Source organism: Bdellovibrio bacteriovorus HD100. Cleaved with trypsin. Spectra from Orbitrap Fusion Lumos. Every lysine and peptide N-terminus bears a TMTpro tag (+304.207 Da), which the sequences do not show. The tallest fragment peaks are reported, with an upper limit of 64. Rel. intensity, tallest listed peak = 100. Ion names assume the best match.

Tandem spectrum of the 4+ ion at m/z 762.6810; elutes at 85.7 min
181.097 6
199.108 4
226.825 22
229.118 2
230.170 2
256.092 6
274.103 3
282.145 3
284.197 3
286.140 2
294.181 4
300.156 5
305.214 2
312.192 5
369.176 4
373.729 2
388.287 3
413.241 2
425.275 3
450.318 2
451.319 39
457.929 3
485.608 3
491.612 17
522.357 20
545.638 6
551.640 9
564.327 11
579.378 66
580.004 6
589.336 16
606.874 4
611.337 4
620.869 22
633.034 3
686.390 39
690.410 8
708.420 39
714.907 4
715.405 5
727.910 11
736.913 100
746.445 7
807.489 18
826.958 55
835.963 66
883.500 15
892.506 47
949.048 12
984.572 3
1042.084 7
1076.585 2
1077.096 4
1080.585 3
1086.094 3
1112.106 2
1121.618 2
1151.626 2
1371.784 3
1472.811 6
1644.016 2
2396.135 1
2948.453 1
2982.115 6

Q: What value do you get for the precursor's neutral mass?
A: The expression (m/z − 1.00728) × 4 evaluates to 3046.695 Da.

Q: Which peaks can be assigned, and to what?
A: 451.319 (y1); 522.357 (y2); 579.378 (y3); 708.420 (y4); 807.489 (y5); 1080.585 (y8); 1151.626 (y9); 746.445 (b4); 373.729 (b4++); 564.327 (b8++); 620.869 (b9++); 1371.784 (b10); 686.390 (b10++); 1472.811 (b11); 736.913 (b11++); 835.963 (b13++); 892.506 (b14++); 949.048 (b15++); 984.572 (b16++); 1042.084 (b17++); 690.410 (y4-H2O); 1086.094 (y19-H2O++); 727.910 (b11-H2O++); 826.958 (b13-H2O++); 883.500 (b14-H2O++); 1076.585 (b18-H2O++); 1112.106 (b19-H2O++); 181.097 (internal TP-H2O); 199.108 (internal TP); 229.118 (internal DL); 256.092 (internal ADS-H2O); 274.103 (internal ADS); 282.145 (internal TPT-H2O); 286.140 (internal LGD); 294.181 (internal PTI-H2O); 300.156 (internal TPT); 312.192 (internal PTI); 413.241 (internal TPTI); 425.275 (internal PTIL); 611.337 (internal PTILAD); 305.214 (tag ion)

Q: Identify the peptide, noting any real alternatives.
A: RLGDLPGNLMTPTILADSAVEGAK (0.99)